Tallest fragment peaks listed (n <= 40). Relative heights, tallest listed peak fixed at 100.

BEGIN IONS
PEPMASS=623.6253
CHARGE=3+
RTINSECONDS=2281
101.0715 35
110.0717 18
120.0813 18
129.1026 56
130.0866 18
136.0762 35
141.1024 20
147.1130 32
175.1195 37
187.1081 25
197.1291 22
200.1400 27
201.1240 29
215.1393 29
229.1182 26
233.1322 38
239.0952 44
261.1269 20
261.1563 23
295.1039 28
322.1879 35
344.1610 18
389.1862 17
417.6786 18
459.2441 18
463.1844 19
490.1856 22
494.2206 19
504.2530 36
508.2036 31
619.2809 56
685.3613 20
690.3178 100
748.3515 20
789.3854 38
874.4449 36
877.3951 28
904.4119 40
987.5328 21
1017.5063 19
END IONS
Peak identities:
y1: 175.1195
y5: 504.2530
y6: 619.2809
y7: 690.3178
y8: 789.3854
y9: 904.4119
y10: 1017.5063
b2: 261.1269
b3: 389.1862
b2-CH4SO: 197.1291
a2: 233.1322
int. SM(+15.99)LD: 463.1844
imm. Q: 101.0715
Suggested sequence: M(+15.99)IQTQSM(+15.99)LDVADNSGAR (almost certain, 99%)
Chemical formula: C73H125N23O30S2
Theoretical neutral mass: 1867.8404 Da
Error: +7.3 ppm
Explained intensity: 40%
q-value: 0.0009
Order not fixed by the main ion series: M1-I2, T4-M7, N13-A16

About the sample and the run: Cleaved with trypsin. How were the spectra acquired? On Q Exactive, using HCD.